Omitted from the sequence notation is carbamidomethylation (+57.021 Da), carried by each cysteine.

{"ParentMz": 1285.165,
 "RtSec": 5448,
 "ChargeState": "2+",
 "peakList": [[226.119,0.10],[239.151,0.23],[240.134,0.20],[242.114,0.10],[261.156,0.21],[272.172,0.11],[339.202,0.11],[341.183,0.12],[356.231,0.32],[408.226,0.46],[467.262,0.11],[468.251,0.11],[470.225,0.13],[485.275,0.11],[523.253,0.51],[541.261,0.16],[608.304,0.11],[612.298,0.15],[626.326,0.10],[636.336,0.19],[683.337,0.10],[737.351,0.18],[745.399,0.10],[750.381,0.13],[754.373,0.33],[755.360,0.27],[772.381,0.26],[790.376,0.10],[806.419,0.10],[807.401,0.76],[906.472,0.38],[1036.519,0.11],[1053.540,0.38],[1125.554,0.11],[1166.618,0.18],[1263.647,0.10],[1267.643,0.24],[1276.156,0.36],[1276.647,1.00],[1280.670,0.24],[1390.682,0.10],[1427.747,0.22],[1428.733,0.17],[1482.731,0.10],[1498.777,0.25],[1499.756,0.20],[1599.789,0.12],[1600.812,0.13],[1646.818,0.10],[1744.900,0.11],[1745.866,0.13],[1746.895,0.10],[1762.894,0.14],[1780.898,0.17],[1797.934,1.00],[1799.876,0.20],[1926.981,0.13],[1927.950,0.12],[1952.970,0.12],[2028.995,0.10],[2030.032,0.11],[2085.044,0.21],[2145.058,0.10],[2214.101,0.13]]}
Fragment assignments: y2 +NK (261.156); y3 +F (408.226); y4 +N[+0.9840] (523.253); y5 +L (636.336); y6 +N (750.381); y7 +G (807.401); y8 +V (906.472); y9 +F (1053.540); y10 +L (1166.618); y11 +N (1280.670); y12 +F (1427.747); y13 +A (1498.777); y16 +PTT (1797.934); y17 +E (1926.981); y19 +GT (2085.044); y20 +E (2214.101); b3 +QKV (356.231); b4 +E (485.275); b7 +GTE (772.381); b16 (1762.894); y7-NH3 (790.376); y9-NH3 (1036.519); y11-NH3 (1263.647); y16-NH3 (1780.898); b2-H2O (239.151); b2-NH3 (240.134); b3-NH3 (339.202); b4-H2O (467.262); b4-NH3 (468.251); b6-NH3 (626.326); b7-H2O (754.373); b7-NH3 (755.360); b11-NH3 (1125.554); b14-NH3 (1499.756); b15-NH3 (1646.818); b16-H2O (1744.900); b16-NH3 (1745.866); b19-NH3 (2030.032); b20-NH3 (2145.058); precursor-H2O^2 (1276.156); precursor-NH3^2 (1276.647)
Proposed sequence: QKVEGTEPTTAFNLFVGNLN[+0.9840]FNK
Reliability: probable, 90%
PTMs: deamidation on N20
Chemical formula: C116H177N29O37
Monoisotopic mass: 2568.2860 Da
Matched intensity: 78%
Backbone bonds with an ion: 16 of 22
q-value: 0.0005
Protein: Nucleolin (NCL, P19338)
Location: 296-318
Protein's organism: Homo sapiens
Measured neutral mass: 2568.315 Da
Stretches of unproven order: Q1-V3, G5-T6, P8-T10, N22-K23

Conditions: The origin of the sample is Homo sapiens. Protease: trypsin. The measurements used Q Exactive HF as the mass spectrometer and HCD for fragmentation.